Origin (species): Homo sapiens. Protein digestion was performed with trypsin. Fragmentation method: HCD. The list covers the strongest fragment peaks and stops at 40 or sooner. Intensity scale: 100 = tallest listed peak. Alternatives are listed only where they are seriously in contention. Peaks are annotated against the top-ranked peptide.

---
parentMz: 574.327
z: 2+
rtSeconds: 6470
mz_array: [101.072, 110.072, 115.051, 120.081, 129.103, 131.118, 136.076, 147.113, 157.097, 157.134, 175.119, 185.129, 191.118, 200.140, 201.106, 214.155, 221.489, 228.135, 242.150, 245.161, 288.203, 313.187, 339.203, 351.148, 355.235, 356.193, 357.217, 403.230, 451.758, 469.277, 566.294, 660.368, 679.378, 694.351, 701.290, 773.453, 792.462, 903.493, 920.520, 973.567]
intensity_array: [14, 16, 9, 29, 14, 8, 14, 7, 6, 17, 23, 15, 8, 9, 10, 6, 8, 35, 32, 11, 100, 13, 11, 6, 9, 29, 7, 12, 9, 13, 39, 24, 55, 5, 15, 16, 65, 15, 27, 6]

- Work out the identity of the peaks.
  101.072 -> immonium Q | 115.051 -> b1 | 136.076 -> immonium Y | 175.119 -> y1 | 200.140 -> a2 | 214.155 -> int LQ-CO | 228.135 -> b2 | 242.150 -> int LQ | 288.203 -> y2 | 355.235 -> int LQL | 356.193 -> b3 | 403.230 -> y3 | 451.758 -> y7-H2O^2 | 469.277 -> b4 | 566.294 -> y4 | 679.378 -> y5 | 792.462 -> y6 | 903.493 -> y7-NH3 | 920.520 -> y7

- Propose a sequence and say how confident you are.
  [Carbamyl]-ALQLLYDLR
P(correct): 99%